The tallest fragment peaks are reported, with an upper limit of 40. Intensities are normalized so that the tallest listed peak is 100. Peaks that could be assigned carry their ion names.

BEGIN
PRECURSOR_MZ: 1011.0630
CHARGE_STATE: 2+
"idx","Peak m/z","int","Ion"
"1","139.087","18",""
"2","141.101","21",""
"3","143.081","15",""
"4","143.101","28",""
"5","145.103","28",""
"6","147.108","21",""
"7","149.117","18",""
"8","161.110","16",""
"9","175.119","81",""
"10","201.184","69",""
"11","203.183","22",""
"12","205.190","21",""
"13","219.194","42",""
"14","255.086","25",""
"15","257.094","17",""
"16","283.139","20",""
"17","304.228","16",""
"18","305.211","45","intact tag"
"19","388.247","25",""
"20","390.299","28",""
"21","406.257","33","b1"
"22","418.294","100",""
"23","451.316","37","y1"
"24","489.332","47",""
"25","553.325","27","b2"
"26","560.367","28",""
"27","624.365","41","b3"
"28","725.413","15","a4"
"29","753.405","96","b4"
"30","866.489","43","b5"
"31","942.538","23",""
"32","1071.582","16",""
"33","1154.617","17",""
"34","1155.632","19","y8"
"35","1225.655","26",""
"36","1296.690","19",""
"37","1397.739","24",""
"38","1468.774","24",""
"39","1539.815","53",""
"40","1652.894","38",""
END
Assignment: [iTRAQ8plex]-TFAEIPNGFAAFK[iTRAQ8plex]
Confidence: near certain
Modifications: an iTRAQ 8-plex tag on the N-terminus and an iTRAQ 8-plex tag on K13
Elemental formula: C82[13C]14H145N21[15N]2O24
Monoisotopic mass: 2020.1243 Da
Precursor error: -6.4 ppm
Explained intensity: 27%
Bond coverage: 6 of 12
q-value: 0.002
Observed mass: 2020.111 Da
Residues the ladder does not order: P6-F12

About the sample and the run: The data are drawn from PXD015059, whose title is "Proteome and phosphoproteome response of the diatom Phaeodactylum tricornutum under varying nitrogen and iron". Sample organism: Phaeodactylum tricornutum. Recorded for this sample: material: cells. Enzyme: trypsin. The instrument was LTQ Orbitrap Velos.